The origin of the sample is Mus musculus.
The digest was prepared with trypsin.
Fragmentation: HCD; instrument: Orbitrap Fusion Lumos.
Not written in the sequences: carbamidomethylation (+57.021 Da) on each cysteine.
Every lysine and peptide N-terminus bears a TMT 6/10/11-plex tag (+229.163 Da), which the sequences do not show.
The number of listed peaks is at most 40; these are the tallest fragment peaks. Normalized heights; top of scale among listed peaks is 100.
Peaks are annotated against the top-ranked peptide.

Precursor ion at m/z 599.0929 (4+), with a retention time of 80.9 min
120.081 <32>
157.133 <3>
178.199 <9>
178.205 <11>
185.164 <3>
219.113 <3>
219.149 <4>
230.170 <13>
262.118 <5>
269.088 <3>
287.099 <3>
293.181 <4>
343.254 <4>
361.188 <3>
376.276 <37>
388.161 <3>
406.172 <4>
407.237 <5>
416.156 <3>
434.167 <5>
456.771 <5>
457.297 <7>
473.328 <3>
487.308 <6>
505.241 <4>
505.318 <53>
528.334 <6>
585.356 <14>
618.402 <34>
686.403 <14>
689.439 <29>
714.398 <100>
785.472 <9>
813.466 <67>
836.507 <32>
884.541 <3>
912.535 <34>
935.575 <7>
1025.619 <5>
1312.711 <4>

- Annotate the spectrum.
  376.276,y1+
505.318,y2+
618.402,y3+
689.439,y4+
836.507,y5+
935.575,y6+
343.254,b1+
457.297,b2+
528.334,b3+
585.356,b4+
714.398,b5+
813.466,b6+
912.535,b7+
1025.619,b8+
487.308,y2-H2O+
686.403,a5+
785.472,a6+
884.541,a7+
219.113,int. FA
262.118,int. GGF
287.099,int. GDGG
361.188,int. GGFV
120.081,Imm-F
230.170,intact tag

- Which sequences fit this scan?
  #1 LNAGEVVIGDGGFVFALEK [0.99]

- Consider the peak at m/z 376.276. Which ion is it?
  mz=376.276; ion=y1+; description=the last residue (K), charge 1+

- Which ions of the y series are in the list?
  y1, y2, y3, y4, y5 and y6.

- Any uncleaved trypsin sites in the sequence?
  No missed cleavages.